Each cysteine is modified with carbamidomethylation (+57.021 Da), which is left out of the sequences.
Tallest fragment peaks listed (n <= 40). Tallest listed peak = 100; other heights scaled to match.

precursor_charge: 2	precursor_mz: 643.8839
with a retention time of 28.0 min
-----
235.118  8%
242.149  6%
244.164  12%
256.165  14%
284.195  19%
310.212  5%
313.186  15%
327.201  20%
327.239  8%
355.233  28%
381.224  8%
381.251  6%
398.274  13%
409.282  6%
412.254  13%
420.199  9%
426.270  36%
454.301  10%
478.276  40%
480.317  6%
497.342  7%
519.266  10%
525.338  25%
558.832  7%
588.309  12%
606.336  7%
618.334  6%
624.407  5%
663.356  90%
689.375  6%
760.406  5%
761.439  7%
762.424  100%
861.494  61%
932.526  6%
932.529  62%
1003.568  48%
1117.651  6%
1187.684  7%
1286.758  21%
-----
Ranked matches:
#1 VALAAVVGQPHPK (99%)
PTMs: none | Formula: C59H99N17O15 | Monoisotopic mass: 1285.7507 Da | Precursor mass error: +2.0 ppm | Intensity explained: 85% | Cleavages seen: 11 of 12 | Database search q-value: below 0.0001 | Protein: 3-methylmercaptopropionyl-CoA ligase (CCNA_00970, A0A0H3C895) | Location: 468-480 | Measured neutral mass: 1285.753 Da
Fragment annotation:
235.12: internal PH
242.15: internal AAV
244.16: y2
256.17: internal ALA
284.20: b3
327.20: internal ALAA
327.24: a4
355.23: b4
381.22: y3
398.27: a5
420.20: internal GQPH
426.27: b5
478.28: y4
497.34: a6
525.34: b6
558.83: y11 2+
606.34: y5
624.41: b7
663.36: y6
762.42: y7
861.49: y8
932.53: y9
1003.57: y10
1187.68: y12
1286.76: prec

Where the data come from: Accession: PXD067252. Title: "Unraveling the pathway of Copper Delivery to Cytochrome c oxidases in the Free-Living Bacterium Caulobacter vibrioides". Source organism: Caulobacter vibrioides NA1000. Recorded for this sample: strain: NA1000; material: whole cells. Proteins were subjected to digestion with trypsin. Mass spectrometer used: timsTOF Pro.